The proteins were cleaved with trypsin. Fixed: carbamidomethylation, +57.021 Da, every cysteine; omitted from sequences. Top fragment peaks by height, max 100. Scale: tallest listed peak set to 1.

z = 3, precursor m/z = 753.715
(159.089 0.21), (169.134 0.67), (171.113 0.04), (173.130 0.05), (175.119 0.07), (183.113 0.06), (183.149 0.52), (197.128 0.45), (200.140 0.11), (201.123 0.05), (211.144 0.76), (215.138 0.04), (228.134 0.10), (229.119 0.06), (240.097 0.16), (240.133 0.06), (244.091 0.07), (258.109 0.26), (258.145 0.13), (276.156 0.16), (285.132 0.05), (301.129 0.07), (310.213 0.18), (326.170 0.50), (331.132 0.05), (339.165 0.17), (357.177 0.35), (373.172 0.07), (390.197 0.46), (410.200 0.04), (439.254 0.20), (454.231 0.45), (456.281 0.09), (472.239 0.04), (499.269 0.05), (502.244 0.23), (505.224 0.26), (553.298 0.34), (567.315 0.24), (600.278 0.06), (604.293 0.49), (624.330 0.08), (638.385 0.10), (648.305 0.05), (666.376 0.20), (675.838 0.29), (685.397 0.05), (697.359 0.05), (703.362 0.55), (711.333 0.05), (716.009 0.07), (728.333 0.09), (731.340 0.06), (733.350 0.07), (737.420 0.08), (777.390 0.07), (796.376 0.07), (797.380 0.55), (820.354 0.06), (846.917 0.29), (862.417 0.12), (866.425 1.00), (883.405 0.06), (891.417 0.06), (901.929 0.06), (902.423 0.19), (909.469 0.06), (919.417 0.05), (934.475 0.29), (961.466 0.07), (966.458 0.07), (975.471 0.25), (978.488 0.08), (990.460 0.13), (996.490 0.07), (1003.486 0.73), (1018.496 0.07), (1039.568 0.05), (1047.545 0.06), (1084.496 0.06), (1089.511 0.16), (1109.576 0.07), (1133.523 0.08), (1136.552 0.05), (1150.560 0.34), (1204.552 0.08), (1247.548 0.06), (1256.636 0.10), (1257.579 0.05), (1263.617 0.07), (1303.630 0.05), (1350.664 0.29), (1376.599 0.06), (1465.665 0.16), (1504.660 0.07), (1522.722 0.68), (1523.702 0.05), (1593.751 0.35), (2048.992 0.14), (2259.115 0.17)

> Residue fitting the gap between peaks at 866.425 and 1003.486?
The peaks are 137.061 apart, matching histidine (H) with residue mass 137.059.

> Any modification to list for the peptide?
Yes, the peptide has deamidation on N9.

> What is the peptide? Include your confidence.
LPVEQVAGN(deam)SLFHYVVDNEK, probability 0.99

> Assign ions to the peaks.
y7 866.425, b2 211.144, y8 1003.486, y13 1522.722, PV-CO internal 169.134, y14 2+ 797.380, y6 703.362, a2 183.149, PVE internal 326.170, y5 604.293, y3 390.197, PV internal 197.128, PVEQ internal 454.231, VEQ internal 357.177, y14 1593.751, PVEQV internal 553.298, y9 1150.560, y11 2+ 675.838, y15 2+ 846.917, y11 1350.664, EQ internal 258.109, y4 505.224, y17 2+ 975.471, b5 567.315, y8 2+ 502.244, b4 439.254, b6 666.376, y16-NH3 2+ 902.423, b3 310.213, VEQ-H2O internal 339.165, p 2259.115, EQ-H2O internal 240.097, y2 276.156, y18 2048.992, y2-H2O 258.145, QV-CO internal 200.140, a6 638.385, QV internal 228.134, b12 1256.636, y9-NH3 1133.523, b10-H2O 978.488, PVEQVA internal 624.330, b7 737.420, y12 2+ 733.350, b11 1109.576, y3-NH3 373.172, b10 996.490, y17-H2O 2+ 966.458, HY internal 301.129, NE internal 244.091, VE internal 229.119, b9 909.469, y16-H2O 2+ 901.929, SL-H2O internal 183.113, SL internal 201.123, FH internal 285.132, b13 2+ 697.359, SL-CO internal 173.130, HYVV internal 499.269, VA internal 171.113